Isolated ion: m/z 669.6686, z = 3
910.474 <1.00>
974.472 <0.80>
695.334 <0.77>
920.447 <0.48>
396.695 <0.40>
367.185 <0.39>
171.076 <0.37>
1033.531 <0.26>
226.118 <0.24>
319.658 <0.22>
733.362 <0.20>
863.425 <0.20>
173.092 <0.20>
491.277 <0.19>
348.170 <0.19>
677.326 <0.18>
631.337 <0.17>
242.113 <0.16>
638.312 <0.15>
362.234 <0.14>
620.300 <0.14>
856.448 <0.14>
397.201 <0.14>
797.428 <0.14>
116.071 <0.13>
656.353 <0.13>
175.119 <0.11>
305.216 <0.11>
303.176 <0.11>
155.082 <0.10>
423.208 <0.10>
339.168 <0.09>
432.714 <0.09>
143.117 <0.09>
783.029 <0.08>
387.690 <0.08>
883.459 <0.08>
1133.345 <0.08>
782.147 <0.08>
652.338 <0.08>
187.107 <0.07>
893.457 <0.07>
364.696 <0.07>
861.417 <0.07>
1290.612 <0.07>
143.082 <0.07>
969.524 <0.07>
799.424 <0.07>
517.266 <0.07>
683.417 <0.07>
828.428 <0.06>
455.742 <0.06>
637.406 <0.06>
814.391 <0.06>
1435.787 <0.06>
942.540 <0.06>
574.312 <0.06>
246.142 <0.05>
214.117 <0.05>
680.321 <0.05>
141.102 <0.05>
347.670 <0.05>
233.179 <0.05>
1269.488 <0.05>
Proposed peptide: [TMTpro]-GEM[Oxidation]GPAGIP[Oxidation]GAP[Oxidation]GLM[Oxidation]GAR - favoured
Ion assignments: y10-CH4SO at 910.474 | y10 at 974.472 | b4 at 695.334 | b7 at 920.447 | y7(2+) at 367.185 | internal P[Oxidation]G at 171.076 | b8 at 1033.531 | internal GPA at 226.118 | y7 at 733.362 | b6 at 863.425 | b2 at 491.277 | b4-H2O at 677.326 | b4-CH4SO at 631.337 | internal P[Oxidation]GA at 242.113 | b3 at 638.312 | b1 at 362.234 | b3-H2O at 620.300 | b7-CH4SO at 856.448 | y9-CH4SO at 797.428 | y1 at 175.119 | y3 at 303.176 | internal GP at 155.082 | y9 at 861.417 | internal P[Oxidation]G-CO at 143.082 | b8-CH4SO at 969.524 | b6-CH4SO at 799.424 | y17-H2O(2+) at 814.391 | b3-CH4SO at 574.312

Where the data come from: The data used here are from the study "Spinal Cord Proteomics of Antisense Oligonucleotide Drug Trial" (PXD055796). This sample is of Homo sapiens origin. The sample: run type: fraction series; material: spinal cord tissue; extract: high-pH reversed-phase peptide fraction; fraction: 62. Protease: trypsin. Recorded with HCD fragmentation (instrument: Orbitrap Astral).